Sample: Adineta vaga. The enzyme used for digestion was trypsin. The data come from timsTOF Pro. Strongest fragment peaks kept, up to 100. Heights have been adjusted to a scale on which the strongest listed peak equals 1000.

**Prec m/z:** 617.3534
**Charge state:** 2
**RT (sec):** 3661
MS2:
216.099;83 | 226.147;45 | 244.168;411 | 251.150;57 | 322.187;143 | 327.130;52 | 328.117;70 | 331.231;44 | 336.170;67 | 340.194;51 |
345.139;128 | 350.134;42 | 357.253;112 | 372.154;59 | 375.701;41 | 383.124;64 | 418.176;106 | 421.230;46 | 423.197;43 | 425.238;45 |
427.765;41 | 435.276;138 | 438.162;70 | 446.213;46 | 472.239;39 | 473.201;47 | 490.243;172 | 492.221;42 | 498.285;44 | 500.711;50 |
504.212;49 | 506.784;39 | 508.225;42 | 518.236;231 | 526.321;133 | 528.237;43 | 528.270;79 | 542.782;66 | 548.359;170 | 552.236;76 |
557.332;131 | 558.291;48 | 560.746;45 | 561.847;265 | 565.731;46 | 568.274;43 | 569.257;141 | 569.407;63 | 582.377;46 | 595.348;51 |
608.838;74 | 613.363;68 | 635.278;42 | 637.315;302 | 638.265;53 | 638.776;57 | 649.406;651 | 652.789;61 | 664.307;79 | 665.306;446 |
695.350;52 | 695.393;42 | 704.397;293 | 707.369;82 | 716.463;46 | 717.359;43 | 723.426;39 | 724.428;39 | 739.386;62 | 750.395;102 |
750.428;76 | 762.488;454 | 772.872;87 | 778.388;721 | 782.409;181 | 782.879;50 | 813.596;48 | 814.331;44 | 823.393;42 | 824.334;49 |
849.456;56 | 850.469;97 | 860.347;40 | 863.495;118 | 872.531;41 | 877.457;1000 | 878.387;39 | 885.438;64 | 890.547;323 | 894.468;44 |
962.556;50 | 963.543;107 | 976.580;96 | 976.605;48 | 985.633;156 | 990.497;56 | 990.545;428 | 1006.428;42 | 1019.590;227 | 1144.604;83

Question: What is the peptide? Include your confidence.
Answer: (pyro)-QAPTHFLVIPK (90%)

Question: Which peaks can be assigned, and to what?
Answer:
- y2, 244.168
- int. PTH, 336.170
- y3, 357.253
- a5, 490.243
- b5, 518.236
- y9++, 526.321
- y10++, 561.847
- y5, 569.407
- prec-NH3++, 608.838
- a6, 637.315
- b6, 665.306
- int. PTHFLV, 695.393
- y6, 716.463
- a7, 750.395
- b7, 778.388
- b8, 877.457
- a9, 962.556
- b9, 990.545